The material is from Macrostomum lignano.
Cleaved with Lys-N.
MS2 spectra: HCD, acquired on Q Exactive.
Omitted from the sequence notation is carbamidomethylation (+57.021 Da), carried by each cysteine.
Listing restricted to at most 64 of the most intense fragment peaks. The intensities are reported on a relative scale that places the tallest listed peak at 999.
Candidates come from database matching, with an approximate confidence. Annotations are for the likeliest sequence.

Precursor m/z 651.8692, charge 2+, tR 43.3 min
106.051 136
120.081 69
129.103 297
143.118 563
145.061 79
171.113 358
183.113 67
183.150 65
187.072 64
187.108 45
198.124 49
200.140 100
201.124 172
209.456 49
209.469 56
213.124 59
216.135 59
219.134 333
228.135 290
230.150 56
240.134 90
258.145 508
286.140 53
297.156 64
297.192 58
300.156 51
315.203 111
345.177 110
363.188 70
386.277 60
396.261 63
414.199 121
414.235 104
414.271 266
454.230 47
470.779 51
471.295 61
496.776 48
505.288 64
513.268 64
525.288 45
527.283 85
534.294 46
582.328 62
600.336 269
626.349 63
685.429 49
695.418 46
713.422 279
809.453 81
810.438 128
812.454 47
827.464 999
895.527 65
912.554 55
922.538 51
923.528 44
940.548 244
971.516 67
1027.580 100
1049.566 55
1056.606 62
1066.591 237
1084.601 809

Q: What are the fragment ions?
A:
827.464 → b8
1084.601 → b11
143.118 → internal GL-28
258.145 → y3-18
171.113 → internal GL
219.134 → y2
228.135 → internal LN
713.422 → b7
600.336 → b6
414.271 → b4
940.548 → b9
1066.591 → b11-18
201.124 → y2-18
106.051 → y1
810.438 → b8-17
414.199 → internal GELN
315.203 → b3
345.177 → y4-18
414.235 → b8^2
200.140 → internal LN-28
1027.580 → b10
809.453 → b8-18
145.061 → internal SG
363.188 → y4
187.072 → internal GE
505.288 → b10-18^2
396.261 → b4-18
1056.606 → a11
582.328 → b6-18
471.295 → b5
386.277 → a4
216.135 → b2
297.192 → b3-18
912.554 → a9
286.140 → internal VGE
470.779 → b9^2
922.538 → b9-18
300.156 → internal GEL
198.124 → b2-18
685.429 → a7
534.294 → b11-17^2
187.108 → internal SV
923.528 → b9-17

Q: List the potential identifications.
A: KSVVGELNISGLS - high, 99%

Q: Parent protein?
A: Troponin I (A0A1I8G0Y2), residues 179 to 191 (shared; other genes: 6).